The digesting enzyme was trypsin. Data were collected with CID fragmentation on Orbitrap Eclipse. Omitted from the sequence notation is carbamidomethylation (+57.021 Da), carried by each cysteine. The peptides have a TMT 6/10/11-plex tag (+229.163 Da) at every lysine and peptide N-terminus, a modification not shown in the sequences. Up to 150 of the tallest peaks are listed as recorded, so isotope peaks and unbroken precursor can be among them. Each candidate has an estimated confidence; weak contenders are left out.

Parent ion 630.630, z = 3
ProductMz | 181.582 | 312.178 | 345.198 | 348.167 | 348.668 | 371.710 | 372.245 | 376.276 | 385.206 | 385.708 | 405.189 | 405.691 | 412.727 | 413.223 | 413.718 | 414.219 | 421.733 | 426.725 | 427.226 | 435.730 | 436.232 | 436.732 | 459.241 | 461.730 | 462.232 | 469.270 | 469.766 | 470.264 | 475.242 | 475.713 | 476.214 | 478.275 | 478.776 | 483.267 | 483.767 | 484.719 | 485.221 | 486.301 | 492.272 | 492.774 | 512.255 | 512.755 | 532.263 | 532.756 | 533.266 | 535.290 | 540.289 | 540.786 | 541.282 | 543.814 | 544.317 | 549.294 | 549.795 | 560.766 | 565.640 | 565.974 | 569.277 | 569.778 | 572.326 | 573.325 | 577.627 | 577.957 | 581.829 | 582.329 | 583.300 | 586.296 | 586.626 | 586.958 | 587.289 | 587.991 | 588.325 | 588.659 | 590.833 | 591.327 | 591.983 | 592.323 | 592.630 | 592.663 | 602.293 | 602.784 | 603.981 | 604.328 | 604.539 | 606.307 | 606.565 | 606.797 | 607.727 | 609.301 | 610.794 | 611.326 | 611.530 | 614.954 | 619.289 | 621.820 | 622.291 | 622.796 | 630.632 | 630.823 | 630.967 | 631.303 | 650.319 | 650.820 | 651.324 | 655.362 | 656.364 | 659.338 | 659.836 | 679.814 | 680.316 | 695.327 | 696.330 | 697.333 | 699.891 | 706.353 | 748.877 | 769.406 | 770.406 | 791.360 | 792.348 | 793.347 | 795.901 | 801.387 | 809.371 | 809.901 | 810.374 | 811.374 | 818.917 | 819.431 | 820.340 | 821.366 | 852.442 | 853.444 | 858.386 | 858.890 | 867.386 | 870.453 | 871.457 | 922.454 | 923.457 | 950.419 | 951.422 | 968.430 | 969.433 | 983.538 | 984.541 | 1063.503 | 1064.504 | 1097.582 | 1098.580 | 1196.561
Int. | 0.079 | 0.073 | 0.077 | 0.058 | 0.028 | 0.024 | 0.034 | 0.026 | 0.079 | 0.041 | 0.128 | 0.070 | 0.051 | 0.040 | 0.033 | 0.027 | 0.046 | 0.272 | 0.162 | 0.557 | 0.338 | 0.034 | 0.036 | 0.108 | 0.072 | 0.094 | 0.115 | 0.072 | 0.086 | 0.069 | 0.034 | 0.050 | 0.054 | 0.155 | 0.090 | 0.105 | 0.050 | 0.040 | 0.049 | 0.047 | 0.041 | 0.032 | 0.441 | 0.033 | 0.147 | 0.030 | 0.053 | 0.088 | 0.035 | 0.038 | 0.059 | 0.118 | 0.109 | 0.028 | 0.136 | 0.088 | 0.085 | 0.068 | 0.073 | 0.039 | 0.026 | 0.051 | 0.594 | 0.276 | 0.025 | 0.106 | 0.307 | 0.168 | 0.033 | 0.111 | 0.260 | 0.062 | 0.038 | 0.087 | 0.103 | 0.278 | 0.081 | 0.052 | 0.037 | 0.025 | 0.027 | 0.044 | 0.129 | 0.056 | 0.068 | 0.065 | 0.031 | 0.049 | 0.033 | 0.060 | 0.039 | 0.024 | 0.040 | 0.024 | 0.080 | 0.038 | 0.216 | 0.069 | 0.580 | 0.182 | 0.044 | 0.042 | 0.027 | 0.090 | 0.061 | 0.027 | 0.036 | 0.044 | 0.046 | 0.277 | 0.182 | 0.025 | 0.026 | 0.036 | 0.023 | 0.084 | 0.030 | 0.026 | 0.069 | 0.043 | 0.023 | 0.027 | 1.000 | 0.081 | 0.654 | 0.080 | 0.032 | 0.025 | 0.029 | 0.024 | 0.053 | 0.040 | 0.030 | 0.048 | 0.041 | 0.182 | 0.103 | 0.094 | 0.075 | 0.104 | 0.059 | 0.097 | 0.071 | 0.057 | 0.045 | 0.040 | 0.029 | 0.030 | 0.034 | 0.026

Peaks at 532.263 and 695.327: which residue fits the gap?
The peaks are 163.064 apart, matching tyrosine (Y) with residue mass 163.063.

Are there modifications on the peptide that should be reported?
Yes, this peptide carries phosphorylation on T4.

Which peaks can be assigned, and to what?
y2 +HR at 312.178, y3 +Y at 475.242, y4 +G at 532.263, y5 +Y at 695.327, y5++ at 348.167, y6 +N at 809.371, y6++ at 405.189, y7 +I at 922.454, y7++ at 461.730, y8++ +T at 512.255, y9++ +N at 569.277, b1 +D at 345.198, b2 +N at 459.241, b3 +L at 572.326, b5 +T(ph)N at 867.386, b6 +T at 968.430, b12++ at 858.386, y6-NH3 at 792.348, y9-NH3++ at 560.766, y10-H3PO4++ at 610.794, b4-H3PO4 at 655.362, b5-H3PO4 at 769.406, b6-H3PO4 at 870.453, b6-H2O at 950.419, b7-H3PO4 at 983.538, b7-H2O at 1063.503, b8-H3PO4 at 1097.582, parent+++ at 630.632, y5++ M+1 at 348.668, y6++ M+1 at 405.691, y7++ M+1 at 462.232, y8++ M+1 at 512.755, y4 M+1 at 533.266, y9++ M+1 at 569.778, b3 M+1 at 573.325, b4-H3PO4 M+1 at 656.364, y5 M+1 at 696.330, y5 M+2 at 697.333, b5-H3PO4 M+1 at 770.406, y6-NH3 M+1 at 793.347, y6 M+1 at 810.374, y6 M+2 at 811.374, b12++ M+1 at 858.890, b6-H3PO4 M+1 at 871.457, y7 M+1 at 923.457, b6-H2O M+1 at 951.422, b6 M+1 at 969.433, b7-H3PO4 M+1 at 984.541, b7-H2O M+1 at 1064.504, b8-H3PO4 M+1 at 1098.580

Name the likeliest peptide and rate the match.
1) DNLT(ph)NTINYGYHR	0.99

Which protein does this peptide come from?
Alpha/beta-hydrolase, putative (PF3D7_1328500, A0A5K1K859), residues 211 to 223.

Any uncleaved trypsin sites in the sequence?
No missed cleavages.

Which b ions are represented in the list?
b1, b2, b3, b5, b6 and b12.